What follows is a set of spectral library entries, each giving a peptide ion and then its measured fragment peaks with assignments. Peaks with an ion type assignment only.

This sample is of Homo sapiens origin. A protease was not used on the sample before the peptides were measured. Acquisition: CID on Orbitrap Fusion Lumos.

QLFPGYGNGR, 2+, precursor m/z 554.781
* moz: 224.139 intensity: 17 ion: b2-18
* moz: 242.150 intensity: 8 ion: b2
* moz: 360.675 intensity: 54 ion: y7^2
* moz: 371.208 intensity: 15 ion: b3-18
* moz: 372.188 intensity: 4 ion: b3-17
* moz: 389.218 intensity: 24 ion: b3
* moz: 403.205 intensity: 16 ion: y4
* moz: 434.209 intensity: 14 ion: y8^2
* moz: 526.265 intensity: 3 ion: b5-17
* moz: 566.269 intensity: 4 ion: y5
* moz: 623.290 intensity: 8 ion: y6
* moz: 689.331 intensity: 5 ion: b6-17
* moz: 720.343 intensity: 100 ion: y7
* moz: 867.411 intensity: 37 ion: y8
Probability correct: 99%

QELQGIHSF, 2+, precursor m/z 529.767
* moz: 242.150 intensity: 16 ion: int. LQ
* moz: 253.118 intensity: 20 ion: y2
* moz: 354.166 intensity: 22 ion: b3-17
* moz: 371.193 intensity: 11 ion: b3
* moz: 372.167 intensity: 11 ion: y3-18
* moz: 390.177 intensity: 67 ion: y3
* moz: 394.706 intensity: 30 ion: b7-18^2
* moz: 401.216 intensity: 8 ion: y7^2
* moz: 438.222 intensity: 33 ion: b8-18^2
* moz: 447.227 intensity: 15 ion: b8^2
* moz: 481.240 intensity: 8 ion: b4-18
* moz: 482.224 intensity: 21 ion: b4-17
* moz: 503.256 intensity: 8 ion: y4
* moz: 539.244 intensity: 12 ion: b5-17
* moz: 560.283 intensity: 100 ion: y5
* moz: 651.346 intensity: 40 ion: b6-18
* moz: 652.335 intensity: 20 ion: b6-17
* moz: 669.356 intensity: 10 ion: b6
* moz: 671.313 intensity: 10 ion: y6-17
* moz: 688.341 intensity: 18 ion: y6
* moz: 788.406 intensity: 15 ion: b7-18
* moz: 801.427 intensity: 14 ion: y7
Probability correct: 90%

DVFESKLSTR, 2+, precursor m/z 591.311
* moz: 187.108 intensity: 10 ion: a2
* moz: 215.102 intensity: 6 ion: b2
* moz: 249.123 intensity: 6 ion: int. FE-28
* moz: 277.118 intensity: 19 ion: int. FE
* moz: 346.209 intensity: 6 ion: y6^2
* moz: 362.171 intensity: 7 ion: b3
* moz: 363.198 intensity: 26 ion: y3
* moz: 364.150 intensity: 6 ion: int. FES
* moz: 401.724 intensity: 10 ion: y7-18^2
* moz: 475.259 intensity: 8 ion: y8-18^2
* moz: 476.282 intensity: 45 ion: y4
* moz: 484.264 intensity: 100 ion: y8^2
* moz: 491.215 intensity: 9 ion: b4
* moz: 533.797 intensity: 39 ion: y9^2
* moz: 604.376 intensity: 18 ion: y5
* moz: 691.410 intensity: 75 ion: y6
* moz: 801.415 intensity: 6 ion: b7-18
* moz: 819.426 intensity: 9 ion: b7
* moz: 820.452 intensity: 38 ion: y7
* moz: 967.519 intensity: 32 ion: y8
Probability correct: 99%

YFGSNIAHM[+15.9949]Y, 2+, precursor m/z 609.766
* moz: 283.144 intensity: 46 ion: a2
* moz: 311.139 intensity: 18 ion: b2
* moz: 329.116 intensity: 5 ion: y2
* moz: 368.160 intensity: 6 ion: b3
* moz: 466.175 intensity: 16 ion: y3
* moz: 519.229 intensity: 8 ion: b9^2
* moz: 528.234 intensity: 6 ion: y9^2
* moz: 537.212 intensity: 35 ion: y4
* moz: 552.207 intensity: 5 ion: b5-17
* moz: 577.766 intensity: 16 ion: precursor-64^2
* moz: 650.297 intensity: 8 ion: y5
* moz: 665.292 intensity: 10 ion: b6-17
* moz: 682.320 intensity: 10 ion: b6
* moz: 736.329 intensity: 5 ion: b7-17
* moz: 753.357 intensity: 6 ion: b7
* moz: 764.339 intensity: 11 ion: y6
* moz: 844.396 intensity: 4 ion: y8-64
* moz: 851.370 intensity: 7 ion: y7
* moz: 890.390 intensity: 8 ion: y8-18
* moz: 891.372 intensity: 4 ion: y8-17
* moz: 908.393 intensity: 100 ion: y8
* moz: 1055.464 intensity: 5 ion: y9
Probability correct: 99%